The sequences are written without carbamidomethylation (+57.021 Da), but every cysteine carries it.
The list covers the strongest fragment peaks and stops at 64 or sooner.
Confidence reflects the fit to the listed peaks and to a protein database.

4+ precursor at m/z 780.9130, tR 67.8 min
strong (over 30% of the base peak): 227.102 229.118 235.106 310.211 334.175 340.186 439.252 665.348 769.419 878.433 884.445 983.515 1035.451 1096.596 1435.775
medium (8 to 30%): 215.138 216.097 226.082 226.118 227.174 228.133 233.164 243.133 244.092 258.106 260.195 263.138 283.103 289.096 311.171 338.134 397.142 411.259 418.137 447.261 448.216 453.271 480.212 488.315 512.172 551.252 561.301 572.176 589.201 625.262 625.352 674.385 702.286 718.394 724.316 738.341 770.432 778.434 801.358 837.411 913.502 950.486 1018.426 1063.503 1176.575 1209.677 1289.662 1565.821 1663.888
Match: YAVICQENGLVPIVEPEILVDGSHDILK
Chance of being right: 0.99
PTMs: only the fixed ones; Share of listed intensity explained: 51%; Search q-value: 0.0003; Observed mass: 3119.623 Da; Residues whose order the peaks leave open: Y1-A2, C5-G9, L10-V11, P12-I13, V14-E15, P16-E17, G22-H24, D25-I26, L27-K28
Fragment ions:
235.106 → b2
260.195 → y2
310.211 → internal LVP
334.175 → b3
340.186 → internal PEI
418.137 → internal CQE
439.252 → internal PIVE
447.261 → b4
453.271 → internal PEIL
488.315 → y4
625.352 → y17³⁺
665.348 → internal PIVEPE
718.394 → y13²⁺
769.419 → y7
884.445 → y8
983.515 → y9
1018.426 → b9-NH3
1035.451 → b9
1096.596 → y10
1209.677 → y11
1435.775 → y13
1663.888 → y15

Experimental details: Digestion of the proteins employed trypsin. Fragmentation method: HCD.